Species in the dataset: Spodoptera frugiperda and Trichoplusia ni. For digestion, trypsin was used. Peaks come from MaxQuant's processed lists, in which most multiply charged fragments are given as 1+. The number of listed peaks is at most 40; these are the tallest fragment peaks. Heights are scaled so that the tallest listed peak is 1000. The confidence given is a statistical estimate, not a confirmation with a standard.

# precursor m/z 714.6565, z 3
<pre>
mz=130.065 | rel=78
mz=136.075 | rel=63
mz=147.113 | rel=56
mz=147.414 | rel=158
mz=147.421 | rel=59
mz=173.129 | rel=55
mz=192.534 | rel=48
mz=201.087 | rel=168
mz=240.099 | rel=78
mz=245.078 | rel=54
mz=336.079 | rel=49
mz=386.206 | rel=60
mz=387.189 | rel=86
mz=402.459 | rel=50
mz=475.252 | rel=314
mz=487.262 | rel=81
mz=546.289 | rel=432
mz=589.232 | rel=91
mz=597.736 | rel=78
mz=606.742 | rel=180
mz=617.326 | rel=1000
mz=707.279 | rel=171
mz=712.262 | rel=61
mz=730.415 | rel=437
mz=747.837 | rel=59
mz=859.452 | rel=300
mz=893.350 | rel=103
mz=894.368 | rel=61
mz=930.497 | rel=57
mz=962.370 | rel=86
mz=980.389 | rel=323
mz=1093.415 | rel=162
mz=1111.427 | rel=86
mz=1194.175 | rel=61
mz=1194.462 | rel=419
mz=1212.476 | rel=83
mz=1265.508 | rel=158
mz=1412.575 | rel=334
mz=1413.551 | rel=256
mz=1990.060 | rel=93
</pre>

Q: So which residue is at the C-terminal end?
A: That is lysine (K).

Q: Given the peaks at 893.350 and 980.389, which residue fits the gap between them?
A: The gap comes to 87.039. The residue that fits is serine (S), residue mass 87.032.

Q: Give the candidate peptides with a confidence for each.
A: (-17.03)-QQENSHWSMTAELAAAQEK, 99%

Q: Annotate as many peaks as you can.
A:
147.113  y1
201.087  internal-AE
240.099  b2
386.206  y3-H2O
387.189  y3-NH3
475.252  y4
546.289  y5
597.736  b10-H2O²⁺
606.742  b10²⁺
617.326  y6
707.279  b6
730.415  y7
859.452  y8
893.350  b7
930.497  y9
962.370  b8-H2O
980.389  b8
1093.415  b9-H2O
1111.427  b9
1194.462  b10-H2O
1212.476  b10
1265.508  b11-H2O